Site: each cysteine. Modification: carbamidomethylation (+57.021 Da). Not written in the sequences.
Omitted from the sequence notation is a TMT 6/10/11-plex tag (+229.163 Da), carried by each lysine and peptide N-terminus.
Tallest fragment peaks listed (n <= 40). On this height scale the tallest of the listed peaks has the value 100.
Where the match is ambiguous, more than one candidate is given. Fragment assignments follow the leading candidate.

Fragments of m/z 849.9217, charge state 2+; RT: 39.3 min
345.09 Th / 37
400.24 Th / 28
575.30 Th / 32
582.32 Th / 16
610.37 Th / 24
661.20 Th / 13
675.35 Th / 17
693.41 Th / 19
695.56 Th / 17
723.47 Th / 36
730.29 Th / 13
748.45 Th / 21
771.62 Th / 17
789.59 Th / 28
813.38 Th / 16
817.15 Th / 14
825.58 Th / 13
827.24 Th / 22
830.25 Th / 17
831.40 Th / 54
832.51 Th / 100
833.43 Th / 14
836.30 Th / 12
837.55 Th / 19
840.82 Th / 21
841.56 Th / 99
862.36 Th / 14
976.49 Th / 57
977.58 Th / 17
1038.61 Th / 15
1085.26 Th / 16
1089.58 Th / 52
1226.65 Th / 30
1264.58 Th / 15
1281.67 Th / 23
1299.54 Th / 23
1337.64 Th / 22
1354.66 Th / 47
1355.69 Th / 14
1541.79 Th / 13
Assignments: 400.24 is y3, 748.45 is y7, 862.36 is y8, 976.49 is y9, 1089.58 is y10, 1226.65 is y11, 1354.66 is y12, 345.09 is b1, 610.37 is b3, 723.47 is b4, 837.55 is b5, 1038.61 is b7, 1299.54 is b10, 1337.64 is y12-NH3, 1281.67 is b10-H2O, 582.32 is a3, 840.82 is precursor-H2O++, 977.58 is y9 M+1, 1355.69 is y12 M+1
Best hit: DQHLNNSSSSPQR
Posterior probability: 99%
Modified residues: only the fixed ones | Chemical formula: C65[13C]4H112N23[15N]O26 | Calculated mass: 1697.8284 Da | Error: +0.3 ppm | Share of listed intensity explained: 48% | Backbone bonds with an ion: 8 of 12 | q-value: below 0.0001 | Source protein: Pericentriolar material 1 protein (PCM1, Q15154) | Location: 422-434 | Taxon: Homo sapiens | Observed mass: 1697.829 Da | Order taken from the database: P11-R13

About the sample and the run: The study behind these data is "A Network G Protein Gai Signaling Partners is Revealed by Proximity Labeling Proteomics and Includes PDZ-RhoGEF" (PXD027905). Sample species: Homo sapiens. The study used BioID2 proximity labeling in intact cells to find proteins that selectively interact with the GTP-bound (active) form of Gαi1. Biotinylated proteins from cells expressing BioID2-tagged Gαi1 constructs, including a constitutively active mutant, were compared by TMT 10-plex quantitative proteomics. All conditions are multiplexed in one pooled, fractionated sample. The sample was digested using trypsin. Instrument: Orbitrap Fusion, CID. Fragments were measured at unit resolution, so match them within 0.5 m/z.